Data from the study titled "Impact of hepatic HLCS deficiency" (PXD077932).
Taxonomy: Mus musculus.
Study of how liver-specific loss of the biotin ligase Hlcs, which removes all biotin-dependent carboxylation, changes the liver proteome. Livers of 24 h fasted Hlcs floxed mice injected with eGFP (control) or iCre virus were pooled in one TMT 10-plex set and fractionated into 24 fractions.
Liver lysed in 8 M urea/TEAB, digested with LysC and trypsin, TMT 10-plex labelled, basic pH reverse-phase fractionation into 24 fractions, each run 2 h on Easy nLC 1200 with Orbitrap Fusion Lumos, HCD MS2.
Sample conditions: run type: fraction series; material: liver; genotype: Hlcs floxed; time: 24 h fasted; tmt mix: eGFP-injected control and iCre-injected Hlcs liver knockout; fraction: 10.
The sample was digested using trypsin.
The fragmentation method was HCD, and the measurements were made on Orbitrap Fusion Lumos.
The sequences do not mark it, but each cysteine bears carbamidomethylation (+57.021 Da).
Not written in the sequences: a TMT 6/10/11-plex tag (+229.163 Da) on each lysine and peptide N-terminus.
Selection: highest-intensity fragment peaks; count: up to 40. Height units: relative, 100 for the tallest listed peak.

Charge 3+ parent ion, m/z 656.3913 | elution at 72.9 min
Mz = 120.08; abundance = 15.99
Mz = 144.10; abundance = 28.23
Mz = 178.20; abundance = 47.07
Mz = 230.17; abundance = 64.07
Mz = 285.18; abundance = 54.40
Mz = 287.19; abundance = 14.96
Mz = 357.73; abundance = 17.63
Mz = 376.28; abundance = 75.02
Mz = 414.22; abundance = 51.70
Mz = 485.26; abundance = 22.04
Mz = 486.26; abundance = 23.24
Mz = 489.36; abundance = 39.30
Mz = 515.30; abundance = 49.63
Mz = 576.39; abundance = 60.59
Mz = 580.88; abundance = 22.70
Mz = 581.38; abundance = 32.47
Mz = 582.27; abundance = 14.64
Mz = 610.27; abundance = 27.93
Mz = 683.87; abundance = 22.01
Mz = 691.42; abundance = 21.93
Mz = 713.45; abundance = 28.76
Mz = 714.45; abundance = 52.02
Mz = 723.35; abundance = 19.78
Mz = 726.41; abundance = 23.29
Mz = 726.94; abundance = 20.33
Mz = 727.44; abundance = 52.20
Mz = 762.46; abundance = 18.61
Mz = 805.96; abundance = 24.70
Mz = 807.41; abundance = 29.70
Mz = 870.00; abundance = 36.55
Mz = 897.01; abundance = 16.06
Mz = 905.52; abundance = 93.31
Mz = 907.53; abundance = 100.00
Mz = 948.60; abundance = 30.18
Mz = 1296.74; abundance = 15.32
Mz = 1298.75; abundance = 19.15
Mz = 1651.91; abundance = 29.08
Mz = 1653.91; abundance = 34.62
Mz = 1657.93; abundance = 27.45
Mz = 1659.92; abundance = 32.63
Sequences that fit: none found
Precursor neutral mass: 1966.152 Da